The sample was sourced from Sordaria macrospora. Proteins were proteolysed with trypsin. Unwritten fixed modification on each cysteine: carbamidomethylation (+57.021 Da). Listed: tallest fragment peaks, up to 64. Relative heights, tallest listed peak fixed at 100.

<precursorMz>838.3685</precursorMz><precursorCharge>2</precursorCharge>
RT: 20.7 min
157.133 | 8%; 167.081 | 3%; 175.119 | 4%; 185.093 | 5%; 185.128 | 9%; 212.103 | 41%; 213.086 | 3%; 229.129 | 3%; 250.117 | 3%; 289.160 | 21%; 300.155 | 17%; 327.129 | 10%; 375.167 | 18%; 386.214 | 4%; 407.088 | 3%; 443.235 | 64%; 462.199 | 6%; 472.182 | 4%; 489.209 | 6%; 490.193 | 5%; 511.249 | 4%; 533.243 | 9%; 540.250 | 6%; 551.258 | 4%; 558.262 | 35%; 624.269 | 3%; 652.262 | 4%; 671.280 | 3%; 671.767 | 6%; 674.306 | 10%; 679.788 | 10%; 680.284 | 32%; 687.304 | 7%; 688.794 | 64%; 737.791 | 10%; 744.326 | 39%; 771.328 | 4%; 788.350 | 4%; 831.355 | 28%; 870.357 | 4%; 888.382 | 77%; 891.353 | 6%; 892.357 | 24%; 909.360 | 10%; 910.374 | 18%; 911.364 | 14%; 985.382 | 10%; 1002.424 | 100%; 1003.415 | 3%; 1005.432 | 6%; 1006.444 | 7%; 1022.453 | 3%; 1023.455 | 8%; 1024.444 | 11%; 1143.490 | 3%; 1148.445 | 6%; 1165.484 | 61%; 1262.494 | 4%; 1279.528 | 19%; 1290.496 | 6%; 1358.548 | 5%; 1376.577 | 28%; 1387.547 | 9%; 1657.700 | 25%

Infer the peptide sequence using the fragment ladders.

The precursor ion at m/z 838.3685 carries charge 2+, so its neutral mass is 1674.722 Da.

y fragments, read from the C-terminus, starting with one water and one proton (19.018):
y1 175.119: +156.101 = R
y ion 386.214: +211.095 = a gap consistent with N + P
y ion 443.235: +57.021 = G
y ion 558.262: +115.027 = perhaps D
y ion 687.304: +129.042 = E
y ion 744.326: +57.022 = G
y ion 831.355: +87.029 = S
y ion 888.382: +57.027 = G
y ion 1002.424: +114.042 = N
y ion 1165.484: +163.060 = Y
y ion 1279.528: +114.044 = N
y ion 1376.577: +97.049 = P
From: last y ion; to: whole peptide (MH+); difference: 299.15 = a gap consistent with L/I + W

Series: b; read from: N-terminus; start: a proton (1.007):
b2 185.128: +184.121 = a gap consistent with A + L/I
b3 300.155: +115.027 = D
b5 511.249: +211.094 = a gap consistent with N + P
b6 674.306: +163.057 = Y
b7 788.350: +114.044 = N

The steps fix [184.121 Da]DPNYNGSGE[115.027 Da]G[211.095 Da]R, where a mass stands for residues that they leave open.

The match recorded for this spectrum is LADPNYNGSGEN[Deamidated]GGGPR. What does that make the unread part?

- LA: calculated 184.121, observed 184.121
- N[Deamidated]: calculated 115.027, observed 115.027
- GGP: calculated 211.096, observed 211.095
Calculated mass 1674.723 Da; observed 1674.722 Da.

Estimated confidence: very high, 99%
Assignments: 175.119: y1+; 386.214: y4+; 443.235: y5+; 558.262: y6+; 687.304: y7+; 744.326: y8+; 831.355: y9+; 888.382: y10+; 1002.424: y11+; 1165.484: y12+; 1279.528: y13+; 1376.577: y14+; 688.794: y14++; 185.128: b2+; 300.155: b3+; 511.249: b5+; 674.306: b6+; 788.350: b7+; 1262.494: y13-NH3+; 679.788: y14-H2O++; 680.284: y14-NH3++; 737.791: y15-NH3++; 771.328: b7-NH3+; 1387.547: b15-NH3+; 157.133: a2+; 185.093: int. DP-CO; 212.103: int. PN; 213.086: int. DP; 327.129: int. DPN; 375.167: int. PNY; 489.209: int. PNYN; 490.193: int. DPNY